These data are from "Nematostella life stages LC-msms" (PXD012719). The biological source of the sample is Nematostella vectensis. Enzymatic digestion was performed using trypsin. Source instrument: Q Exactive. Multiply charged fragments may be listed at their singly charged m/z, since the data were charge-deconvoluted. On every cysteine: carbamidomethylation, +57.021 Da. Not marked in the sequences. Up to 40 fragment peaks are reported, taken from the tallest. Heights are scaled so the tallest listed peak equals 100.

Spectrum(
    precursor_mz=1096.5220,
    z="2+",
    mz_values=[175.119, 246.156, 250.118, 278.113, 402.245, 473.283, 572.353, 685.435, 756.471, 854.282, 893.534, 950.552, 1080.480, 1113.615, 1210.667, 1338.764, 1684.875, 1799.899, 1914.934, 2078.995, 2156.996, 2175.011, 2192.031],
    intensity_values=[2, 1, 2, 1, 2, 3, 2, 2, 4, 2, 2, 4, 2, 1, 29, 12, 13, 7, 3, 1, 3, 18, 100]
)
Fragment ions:
mz,ion
175.12,y1
246.16,y2
402.25,y4
473.28,y5
572.35,y6
685.44,y7
756.47,y8
893.53,y9
950.55,y10
1113.62,y11
1210.67,y12
1338.76,y13
1684.88,y17
1799.90,y18
1914.93,y19
278.11,b2
854.28,b8
250.12,a2
2192.03,precursor
ID: NYDDGSSDKPYGHALVAGVAR
Posterior probability: 99%
Mods: none
Molecular formula: C94H142N28O33
Precursor error: +0.0 ppm
Explained intensity: 89%
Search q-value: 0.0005
Protein: 60S ribosomal protein L27 (NEMVEDRAFT_v1g234712, A7S072)
Protein positions: 28-48